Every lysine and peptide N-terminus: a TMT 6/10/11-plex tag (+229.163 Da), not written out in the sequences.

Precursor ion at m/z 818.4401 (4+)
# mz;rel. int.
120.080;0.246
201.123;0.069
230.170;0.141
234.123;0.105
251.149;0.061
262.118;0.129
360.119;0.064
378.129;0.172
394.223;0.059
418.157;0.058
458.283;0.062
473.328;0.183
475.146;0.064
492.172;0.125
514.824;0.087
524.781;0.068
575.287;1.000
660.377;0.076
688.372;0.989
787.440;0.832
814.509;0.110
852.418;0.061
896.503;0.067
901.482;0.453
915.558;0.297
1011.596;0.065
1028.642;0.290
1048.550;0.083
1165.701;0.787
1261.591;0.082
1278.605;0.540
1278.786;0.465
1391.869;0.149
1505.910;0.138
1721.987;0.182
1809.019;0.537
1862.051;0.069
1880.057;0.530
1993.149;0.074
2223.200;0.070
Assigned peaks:
- 473.33: y(2)+
- 814.51: y(5)+
- 915.56: y(6)+
- 458.28: y(6)++
- 1028.64: y(7)+
- 514.82: y(7)++
- 1165.70: y(8)+
- 1278.79: y(9)+
- 1391.87: y(10)+
- 1505.91: y(11)+
- 1721.99: y(13)+
- 1809.02: y(14)+
- 1880.06: y(15)+
- 1993.15: y(16)+
- 2223.20: y(18)+
- 575.29: b(3)+
- 688.37: b(4)+
- 787.44: b(5)+
- 901.48: b(6)+
- 1048.55: b(7)+
- 1278.61: b(9)+
- 896.50: y(14)-NH3++
- 1862.05: y(15)-H2O+
- 660.38: a(4)+
- 234.12: int. NF-CO
- 251.15: int. LH
- 262.12: int. NF
- 378.13: int. FDD
- 418.16: int. SSEN
- 492.17: int. NFDD
- 120.08: Imm-F
- 230.17: whole tag
Top candidate: ETDIVNFDDIASSENLLHLTANRPK
ID confidence: 0.99
Chemical formula: C137[13C]8H234N36[15N]2O47
Mass error: +0.5 ppm
Matched intensity: 94%
Bonds covered: 17 of 24
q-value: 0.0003

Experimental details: The sample comes from Canis lupus familiaris. Experimental condition: strain: MDCK-II. For digestion, trypsin was used. Tandem mass spectra were obtained on Orbitrap Fusion Lumos.